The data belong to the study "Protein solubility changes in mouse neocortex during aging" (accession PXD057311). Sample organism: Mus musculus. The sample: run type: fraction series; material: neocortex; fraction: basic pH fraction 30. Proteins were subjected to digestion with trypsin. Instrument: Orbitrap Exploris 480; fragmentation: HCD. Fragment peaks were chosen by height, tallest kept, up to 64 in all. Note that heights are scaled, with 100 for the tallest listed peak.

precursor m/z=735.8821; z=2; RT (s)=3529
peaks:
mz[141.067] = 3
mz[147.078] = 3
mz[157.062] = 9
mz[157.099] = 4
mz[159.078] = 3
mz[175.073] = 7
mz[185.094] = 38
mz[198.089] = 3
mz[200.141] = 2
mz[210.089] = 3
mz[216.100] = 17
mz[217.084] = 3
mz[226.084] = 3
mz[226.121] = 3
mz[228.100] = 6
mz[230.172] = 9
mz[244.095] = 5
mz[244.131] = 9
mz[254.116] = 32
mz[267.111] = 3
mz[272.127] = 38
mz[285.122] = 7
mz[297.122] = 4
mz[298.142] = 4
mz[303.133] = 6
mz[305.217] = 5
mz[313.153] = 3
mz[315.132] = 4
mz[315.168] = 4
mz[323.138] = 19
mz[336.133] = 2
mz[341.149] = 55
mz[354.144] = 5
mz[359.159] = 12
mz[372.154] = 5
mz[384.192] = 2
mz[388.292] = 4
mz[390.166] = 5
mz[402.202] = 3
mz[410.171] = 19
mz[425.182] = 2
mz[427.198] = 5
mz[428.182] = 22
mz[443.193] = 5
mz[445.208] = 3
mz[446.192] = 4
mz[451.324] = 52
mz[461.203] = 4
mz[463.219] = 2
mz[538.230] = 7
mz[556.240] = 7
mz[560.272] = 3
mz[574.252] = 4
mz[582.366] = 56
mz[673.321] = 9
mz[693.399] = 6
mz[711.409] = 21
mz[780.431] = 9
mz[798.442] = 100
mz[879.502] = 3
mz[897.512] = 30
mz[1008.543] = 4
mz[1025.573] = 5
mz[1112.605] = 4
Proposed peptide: (+42.01)-AASSSQVSEMK(+304.21) (99%)
PTMs: acetylation on the N-terminus and a TMTpro tag on K11 | Chemical formula: C54[13C]7H104N14[15N]2O23S | Precursor error: +9.5 ppm | Protein: Proline-rich transmembrane protein 2 (Prrt2, E9PUL5) | Organism: Mus musculus | Neutral mass: 1469.750 Da
Peak assignments:
451.324	y1
582.366	y2
711.409	y3
798.442	y4
897.512	y5
1025.573	y6
1112.605	y7
185.094	b2
272.127	b3
359.159	b4
446.192	b5
574.252	b6
673.321	b7
693.399	y3-H2O
780.431	y4-H2O
879.502	y5-H2O
1008.543	y6-NH3
254.116	b3-H2O
341.149	b4-H2O
428.182	b5-H2O
556.240	b6-H2O
157.099	a2
244.131	a3
141.067	internal AS-H2O
147.078	internal SS-CO
157.062	internal SS-H2O
159.078	internal AS
175.073	internal SS
198.089	internal SQ-H2O
216.100	internal SQ
217.084	internal SE
285.122	internal SSQ-H2O
303.133	internal SSQ
315.168	internal SQV
390.166	internal SSSQ
402.202	internal SSQV
305.217	tag ion